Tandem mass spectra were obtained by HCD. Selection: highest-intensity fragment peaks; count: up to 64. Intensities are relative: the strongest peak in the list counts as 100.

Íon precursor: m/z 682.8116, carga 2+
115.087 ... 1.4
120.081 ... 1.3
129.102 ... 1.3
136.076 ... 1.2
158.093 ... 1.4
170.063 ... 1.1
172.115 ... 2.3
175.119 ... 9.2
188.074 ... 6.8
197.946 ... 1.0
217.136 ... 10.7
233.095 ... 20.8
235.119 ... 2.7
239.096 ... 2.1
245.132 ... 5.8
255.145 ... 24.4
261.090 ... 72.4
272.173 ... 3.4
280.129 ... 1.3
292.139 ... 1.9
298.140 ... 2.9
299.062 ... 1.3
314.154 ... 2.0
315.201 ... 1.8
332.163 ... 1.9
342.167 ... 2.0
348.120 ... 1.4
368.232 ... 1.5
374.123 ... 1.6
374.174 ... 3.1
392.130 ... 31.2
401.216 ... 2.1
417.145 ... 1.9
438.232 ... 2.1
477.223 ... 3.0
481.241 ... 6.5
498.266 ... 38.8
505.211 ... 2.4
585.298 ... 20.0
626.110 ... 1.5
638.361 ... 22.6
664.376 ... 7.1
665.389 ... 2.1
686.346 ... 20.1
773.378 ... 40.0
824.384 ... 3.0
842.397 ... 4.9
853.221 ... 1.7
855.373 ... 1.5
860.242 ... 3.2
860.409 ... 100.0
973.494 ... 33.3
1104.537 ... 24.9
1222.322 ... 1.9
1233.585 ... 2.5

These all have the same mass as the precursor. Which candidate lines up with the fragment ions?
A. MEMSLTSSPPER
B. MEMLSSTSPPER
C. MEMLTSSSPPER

B, namely MEMLSSTSPPER.

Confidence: 0.99
Explained peaks:
175.119,y1
401.216,y3
498.266,y4
585.298,y5
686.346,y6
773.378,y7
860.409,y8
973.494,y9
1104.537,y10
1233.585,y11
261.090,b2
392.130,b3
505.211,b4
158.093,y1-NH3
481.241,y4-NH3
842.397,y8-H2O
374.123,b3-H2O
233.095,a2
217.136,internal ML-CO
245.132,internal ML
314.154,internal MLS-H2O
332.163,internal MLS
374.174,internal EML